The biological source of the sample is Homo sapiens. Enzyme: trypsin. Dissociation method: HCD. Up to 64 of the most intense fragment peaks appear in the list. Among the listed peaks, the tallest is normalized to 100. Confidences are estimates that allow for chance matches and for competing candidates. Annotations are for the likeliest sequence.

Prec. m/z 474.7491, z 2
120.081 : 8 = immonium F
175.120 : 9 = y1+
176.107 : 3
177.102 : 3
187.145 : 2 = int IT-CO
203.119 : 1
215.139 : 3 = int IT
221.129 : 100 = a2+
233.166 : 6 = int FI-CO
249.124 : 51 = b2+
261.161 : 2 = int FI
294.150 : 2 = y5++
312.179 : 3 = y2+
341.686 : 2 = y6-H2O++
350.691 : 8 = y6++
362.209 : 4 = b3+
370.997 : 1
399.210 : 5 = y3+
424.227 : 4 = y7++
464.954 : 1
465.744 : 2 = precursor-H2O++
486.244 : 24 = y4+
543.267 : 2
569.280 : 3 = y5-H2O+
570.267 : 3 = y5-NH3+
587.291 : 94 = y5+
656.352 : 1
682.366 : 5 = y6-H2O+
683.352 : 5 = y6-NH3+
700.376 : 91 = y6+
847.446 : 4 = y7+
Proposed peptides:
#1 TFITSSHR - 99%
Modifications: none
Molecular formula: C41H65N13O13
Calculated mass: 947.4825 Da
Share of listed intensity explained: 97%
Bonds covered: 7 of 7
Precursor neutral mass: 947.484 Da
Residues whose order the peaks leave open: none